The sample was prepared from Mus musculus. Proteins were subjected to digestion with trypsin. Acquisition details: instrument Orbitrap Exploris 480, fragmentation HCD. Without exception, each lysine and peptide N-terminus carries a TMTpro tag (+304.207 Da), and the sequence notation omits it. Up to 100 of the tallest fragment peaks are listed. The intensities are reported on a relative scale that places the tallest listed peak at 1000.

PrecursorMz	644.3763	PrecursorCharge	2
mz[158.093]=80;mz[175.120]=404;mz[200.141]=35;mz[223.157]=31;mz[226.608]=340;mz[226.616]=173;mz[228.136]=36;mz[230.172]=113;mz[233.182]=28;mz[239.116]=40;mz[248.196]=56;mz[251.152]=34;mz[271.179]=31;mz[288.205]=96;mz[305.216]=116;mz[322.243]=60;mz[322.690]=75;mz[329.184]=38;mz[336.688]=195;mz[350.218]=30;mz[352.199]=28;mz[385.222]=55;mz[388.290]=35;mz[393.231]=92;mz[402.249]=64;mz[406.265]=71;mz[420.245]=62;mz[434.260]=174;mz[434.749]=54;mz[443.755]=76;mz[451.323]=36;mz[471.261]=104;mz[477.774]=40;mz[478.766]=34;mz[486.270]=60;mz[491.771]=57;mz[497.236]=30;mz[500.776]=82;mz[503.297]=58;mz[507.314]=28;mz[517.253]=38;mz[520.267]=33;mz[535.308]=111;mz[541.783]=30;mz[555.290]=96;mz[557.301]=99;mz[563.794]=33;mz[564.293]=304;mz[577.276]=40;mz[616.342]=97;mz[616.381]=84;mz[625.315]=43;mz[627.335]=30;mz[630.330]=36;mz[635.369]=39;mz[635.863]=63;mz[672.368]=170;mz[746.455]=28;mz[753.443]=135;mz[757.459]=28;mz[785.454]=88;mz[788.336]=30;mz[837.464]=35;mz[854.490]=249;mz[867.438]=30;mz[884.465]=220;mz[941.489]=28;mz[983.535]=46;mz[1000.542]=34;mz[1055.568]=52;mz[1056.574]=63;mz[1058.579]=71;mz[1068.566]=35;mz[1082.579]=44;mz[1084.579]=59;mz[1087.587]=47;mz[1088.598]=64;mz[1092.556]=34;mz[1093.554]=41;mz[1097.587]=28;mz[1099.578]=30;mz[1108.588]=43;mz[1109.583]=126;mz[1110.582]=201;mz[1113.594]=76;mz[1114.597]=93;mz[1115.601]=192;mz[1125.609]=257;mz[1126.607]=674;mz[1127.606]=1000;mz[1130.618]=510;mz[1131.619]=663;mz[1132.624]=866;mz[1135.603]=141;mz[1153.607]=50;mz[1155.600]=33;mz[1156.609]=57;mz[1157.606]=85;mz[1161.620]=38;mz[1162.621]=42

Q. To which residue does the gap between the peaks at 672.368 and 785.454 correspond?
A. gap=113.086; residue=leucine or isoleucine (L/I); residue mass=113.084

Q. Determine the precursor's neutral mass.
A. The calculation (m/z − 1.00728) × 2 returns 1286.738 Da.

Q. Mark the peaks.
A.
158.093 → y1-NH3
175.120 → y1
271.179 → y2-NH3
288.205 → y2
305.216 → whole tag
329.184 → LTN internal
352.199 → THL internal
385.222 → y3-NH3
393.231 → b4++
402.249 → y3
406.265 → a1
434.260 → b1
434.749 → b5-H2O++
443.755 → b5++
486.270 → y4-NH3
491.771 → b6-H2O++
500.776 → b6++
503.297 → y4
507.314 → a2
535.308 → b2
616.381 → y5
635.369 → prec-H2O++
635.863 → prec-NH3++
672.368 → b3
753.443 → y6
757.459 → a4
785.454 → b4
837.464 → y7-NH3
854.490 → y7
1000.542 → b6

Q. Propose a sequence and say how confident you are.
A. ETHLTNLR
Reliability: 0.99

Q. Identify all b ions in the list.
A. b1, b2, b3, b4, b5 and b6.

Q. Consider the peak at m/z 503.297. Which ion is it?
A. At m/z 503.297: y4, corresponding to the last 4 residues (TNLR), charge 1+.